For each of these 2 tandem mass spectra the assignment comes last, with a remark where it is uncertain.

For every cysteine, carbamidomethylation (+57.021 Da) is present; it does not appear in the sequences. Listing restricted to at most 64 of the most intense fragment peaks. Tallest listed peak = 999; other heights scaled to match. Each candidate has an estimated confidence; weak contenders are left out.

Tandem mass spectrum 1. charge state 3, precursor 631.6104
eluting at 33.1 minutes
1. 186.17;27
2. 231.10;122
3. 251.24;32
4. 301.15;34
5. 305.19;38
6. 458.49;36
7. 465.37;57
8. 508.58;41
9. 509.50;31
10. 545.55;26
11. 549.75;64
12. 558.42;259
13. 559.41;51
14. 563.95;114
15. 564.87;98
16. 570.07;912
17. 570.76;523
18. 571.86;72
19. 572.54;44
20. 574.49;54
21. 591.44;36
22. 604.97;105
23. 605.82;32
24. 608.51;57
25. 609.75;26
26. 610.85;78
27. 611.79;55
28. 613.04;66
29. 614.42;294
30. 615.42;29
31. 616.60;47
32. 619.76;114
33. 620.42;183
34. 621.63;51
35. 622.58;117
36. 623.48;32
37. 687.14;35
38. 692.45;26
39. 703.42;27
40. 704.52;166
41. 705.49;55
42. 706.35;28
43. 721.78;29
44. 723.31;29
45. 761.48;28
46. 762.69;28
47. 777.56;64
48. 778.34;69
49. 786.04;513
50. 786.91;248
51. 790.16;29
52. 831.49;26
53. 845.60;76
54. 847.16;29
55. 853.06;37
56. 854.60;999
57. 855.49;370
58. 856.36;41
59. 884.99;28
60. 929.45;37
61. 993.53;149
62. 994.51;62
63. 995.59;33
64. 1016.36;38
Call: no confident match
Observed mass: 1891.809 Da

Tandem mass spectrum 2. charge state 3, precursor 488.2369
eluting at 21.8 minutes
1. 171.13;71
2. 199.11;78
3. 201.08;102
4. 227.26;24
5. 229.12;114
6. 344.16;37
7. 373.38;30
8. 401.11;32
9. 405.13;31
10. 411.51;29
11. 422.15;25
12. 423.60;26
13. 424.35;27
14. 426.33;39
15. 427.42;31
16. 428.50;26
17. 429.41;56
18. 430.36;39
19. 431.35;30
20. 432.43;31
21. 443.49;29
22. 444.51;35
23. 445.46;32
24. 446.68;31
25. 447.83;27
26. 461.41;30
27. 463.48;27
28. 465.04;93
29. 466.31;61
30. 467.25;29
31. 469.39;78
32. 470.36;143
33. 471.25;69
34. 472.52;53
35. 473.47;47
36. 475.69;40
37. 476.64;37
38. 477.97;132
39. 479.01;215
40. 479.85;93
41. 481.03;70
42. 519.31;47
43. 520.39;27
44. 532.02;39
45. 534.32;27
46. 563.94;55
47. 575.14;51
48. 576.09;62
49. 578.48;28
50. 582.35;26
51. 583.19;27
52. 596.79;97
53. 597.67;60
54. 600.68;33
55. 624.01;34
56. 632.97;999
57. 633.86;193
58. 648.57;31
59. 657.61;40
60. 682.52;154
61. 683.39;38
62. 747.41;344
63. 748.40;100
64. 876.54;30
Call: VVDSMEDEVQRR
Conf.: fair
Observed mass: 1461.689 Da
Assignments:
y10^2: 632.97
y11^2: 682.52
b4^2: 201.08
b2: 199.11
a2: 171.13
y7^2: 466.31
b4: 401.11

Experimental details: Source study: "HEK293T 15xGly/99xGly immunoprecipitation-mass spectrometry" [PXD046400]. Sample organism: Homo sapiens. Sample conditions: strain: HEK293T; material: cells; extract: anti-HA immunoprecipitate. The digest was prepared with trypsin. Precursors were fragmented using CID; instrument: LTQ Orbitrap Elite. Fragments were measured at unit resolution, so match them within 0.5 m/z.